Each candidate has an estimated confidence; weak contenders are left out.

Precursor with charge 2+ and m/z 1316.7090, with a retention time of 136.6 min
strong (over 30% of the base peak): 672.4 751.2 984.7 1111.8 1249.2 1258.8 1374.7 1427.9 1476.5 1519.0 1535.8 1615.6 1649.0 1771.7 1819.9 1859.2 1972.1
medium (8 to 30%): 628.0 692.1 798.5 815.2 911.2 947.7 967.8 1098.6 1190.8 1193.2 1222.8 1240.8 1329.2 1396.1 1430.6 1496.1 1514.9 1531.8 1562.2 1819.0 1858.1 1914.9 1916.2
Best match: DDKSIAAIGILNTLSTMILSLENTV - 60%
Peaks accounted for:
984.7  b10
1190.8  y11-NH3
1496.1  b15-NH3
1535.8  y14
1649.0  y15
1819.0  y17
1858.1  b18

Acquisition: Taxon: Schizosaccharomyces pombe OY26. Sample conditions: strain: oy26; material: whole cell lysate; extract: in-gel digest with AspN. Proteolysis was carried out with Asp-N. Acquisition: CID on LTQ Orbitrap Elite. Fragment masses are of low resolution, good to about 0.5 m/z.